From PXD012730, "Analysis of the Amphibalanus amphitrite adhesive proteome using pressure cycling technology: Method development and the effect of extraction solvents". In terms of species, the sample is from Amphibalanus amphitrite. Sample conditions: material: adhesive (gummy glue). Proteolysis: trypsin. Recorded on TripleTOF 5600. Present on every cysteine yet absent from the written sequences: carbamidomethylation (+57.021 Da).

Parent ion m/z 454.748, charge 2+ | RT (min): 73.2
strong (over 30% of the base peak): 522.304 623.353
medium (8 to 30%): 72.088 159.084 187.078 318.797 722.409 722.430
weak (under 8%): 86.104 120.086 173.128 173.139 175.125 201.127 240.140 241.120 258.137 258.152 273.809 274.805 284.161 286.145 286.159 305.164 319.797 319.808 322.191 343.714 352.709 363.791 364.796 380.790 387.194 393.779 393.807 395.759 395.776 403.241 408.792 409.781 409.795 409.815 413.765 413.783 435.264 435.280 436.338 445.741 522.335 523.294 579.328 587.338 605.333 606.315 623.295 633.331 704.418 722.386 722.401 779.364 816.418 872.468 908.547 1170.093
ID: DAVTSLFR [0.99]
Theoretical neutral mass: 907.4763 Da
Explained intensity: 61%
Protein: Mucin-2 (MUC2, A0A6A4WD50)
Precursor neutral mass: 907.481 Da
Marked peaks:
| m/z | ion |
|---|---|
| 159.084 | a2 |
| 173.128 | internal-VT-CO |
| 175.125 | y1 |
| 187.078 | b2 |
| 201.127 | internal-VT |
| 258.152 | a3 |
| 286.145 | b3 |
| 305.164 | y2-NH3 |
| 322.191 | y2 |
| 352.709 | y6-H2O++ |
| 387.194 | b4 |
| 435.264 | y3 |
| 445.741 | p-H2O++ |
| 522.304 | y4 |
| 605.333 | y5-H2O |
| 606.315 | y5-NH3 |
| 623.353 | y5 |
| 704.418 | y6-H2O |
| 722.409 | y6 |